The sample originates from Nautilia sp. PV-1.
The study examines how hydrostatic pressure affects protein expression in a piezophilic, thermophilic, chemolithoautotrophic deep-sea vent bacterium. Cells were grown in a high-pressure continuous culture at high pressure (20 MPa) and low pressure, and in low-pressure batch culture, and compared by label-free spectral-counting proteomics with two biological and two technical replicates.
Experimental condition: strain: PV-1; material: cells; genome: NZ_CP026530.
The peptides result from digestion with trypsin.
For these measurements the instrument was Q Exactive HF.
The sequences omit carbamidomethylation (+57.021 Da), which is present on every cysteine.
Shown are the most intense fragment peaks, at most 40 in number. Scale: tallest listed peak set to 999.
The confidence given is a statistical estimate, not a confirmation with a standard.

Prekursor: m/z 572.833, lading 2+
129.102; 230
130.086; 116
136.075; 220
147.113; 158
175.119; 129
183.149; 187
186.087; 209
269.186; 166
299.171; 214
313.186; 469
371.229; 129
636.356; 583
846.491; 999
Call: QGIPIPGIGHR, highly likely, 90%
PTMs: none
Formula: C51H85N17O13
Calculated mass: 1143.6513 Da
Cleavages seen: 4 of 10
Protein match: ATP-citrate synthase (ATP-citrate (Pro-S-)-lyase) (NAMH_0714, B9L917)
Residues whose order the peaks leave open: Q1-G2, P4-I5, P6-H10
Peaks accounted for: 175.12 = y1 | 636.36 = y6 | 846.49 = y8 | 186.09 = b2 | 299.17 = b3